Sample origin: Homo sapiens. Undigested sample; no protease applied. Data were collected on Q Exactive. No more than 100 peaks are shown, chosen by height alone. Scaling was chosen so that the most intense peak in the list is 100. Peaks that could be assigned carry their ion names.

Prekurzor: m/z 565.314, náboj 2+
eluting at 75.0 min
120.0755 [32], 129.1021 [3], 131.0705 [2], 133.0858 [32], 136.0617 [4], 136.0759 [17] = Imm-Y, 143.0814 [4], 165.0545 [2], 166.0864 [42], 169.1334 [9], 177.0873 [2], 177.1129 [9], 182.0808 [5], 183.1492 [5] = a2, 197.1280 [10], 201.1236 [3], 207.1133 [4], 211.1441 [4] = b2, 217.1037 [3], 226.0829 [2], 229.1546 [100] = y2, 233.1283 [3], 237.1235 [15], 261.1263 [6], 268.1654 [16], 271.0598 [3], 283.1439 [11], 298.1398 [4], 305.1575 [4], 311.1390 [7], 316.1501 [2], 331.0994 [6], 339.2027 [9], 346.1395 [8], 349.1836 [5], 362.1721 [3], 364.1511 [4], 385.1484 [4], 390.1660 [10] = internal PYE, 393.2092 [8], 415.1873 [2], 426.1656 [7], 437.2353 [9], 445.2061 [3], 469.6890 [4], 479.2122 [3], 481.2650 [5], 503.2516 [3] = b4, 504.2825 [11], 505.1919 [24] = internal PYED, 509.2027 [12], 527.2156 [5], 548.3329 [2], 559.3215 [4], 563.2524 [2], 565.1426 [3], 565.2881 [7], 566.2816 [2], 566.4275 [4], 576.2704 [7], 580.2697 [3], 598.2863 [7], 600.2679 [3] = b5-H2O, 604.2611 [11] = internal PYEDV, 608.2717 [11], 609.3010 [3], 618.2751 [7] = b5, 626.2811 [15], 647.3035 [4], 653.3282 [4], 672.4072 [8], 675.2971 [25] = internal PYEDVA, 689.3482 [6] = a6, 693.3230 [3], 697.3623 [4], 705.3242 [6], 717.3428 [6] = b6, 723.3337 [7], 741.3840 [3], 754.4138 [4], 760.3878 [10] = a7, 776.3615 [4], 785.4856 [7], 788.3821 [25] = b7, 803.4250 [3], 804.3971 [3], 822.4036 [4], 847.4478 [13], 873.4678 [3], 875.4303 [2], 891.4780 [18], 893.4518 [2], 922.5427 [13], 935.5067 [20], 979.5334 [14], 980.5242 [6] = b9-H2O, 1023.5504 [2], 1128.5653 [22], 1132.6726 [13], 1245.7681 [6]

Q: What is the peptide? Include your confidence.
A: LPYEDVAIPL
Chance of being right: 99%